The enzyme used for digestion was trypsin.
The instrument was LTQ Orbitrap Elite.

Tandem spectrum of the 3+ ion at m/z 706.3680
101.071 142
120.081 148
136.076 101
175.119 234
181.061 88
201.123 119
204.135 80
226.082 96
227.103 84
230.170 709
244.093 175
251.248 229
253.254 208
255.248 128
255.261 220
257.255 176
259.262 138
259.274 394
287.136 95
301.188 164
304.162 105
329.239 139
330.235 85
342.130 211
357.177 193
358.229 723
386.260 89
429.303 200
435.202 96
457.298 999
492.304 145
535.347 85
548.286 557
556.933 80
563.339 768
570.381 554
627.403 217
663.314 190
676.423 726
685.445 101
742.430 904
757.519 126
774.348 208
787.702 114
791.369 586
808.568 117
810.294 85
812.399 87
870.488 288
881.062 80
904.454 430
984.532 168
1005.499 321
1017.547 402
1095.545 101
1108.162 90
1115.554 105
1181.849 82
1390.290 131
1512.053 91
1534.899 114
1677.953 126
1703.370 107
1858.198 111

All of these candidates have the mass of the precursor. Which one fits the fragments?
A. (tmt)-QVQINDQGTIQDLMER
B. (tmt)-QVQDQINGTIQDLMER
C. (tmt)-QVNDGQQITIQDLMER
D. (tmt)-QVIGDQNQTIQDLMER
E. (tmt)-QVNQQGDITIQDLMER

(tmt)-QVIGDQNQTIQDLMER (D). Matched b and y ions: 10 for A, 10 for B, 10 for C, 15 for D and 10 for E.

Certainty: almost certain, 99%
Matched peaks:
175.12	y1
304.16	y2
435.20	y3
548.29	y4
663.31	y5
791.37	y6
904.45	y7
1005.50	y8
358.23	b1
457.30	b2
570.38	b3
627.40	b4
742.43	b5
870.49	b6
984.53	b7
287.14	y2-17
1115.55	y9-18
330.24	a1
429.30	a2
244.09	internal-DQ
357.18	internal-IQD
101.07	imm. Q
230.17	tag ion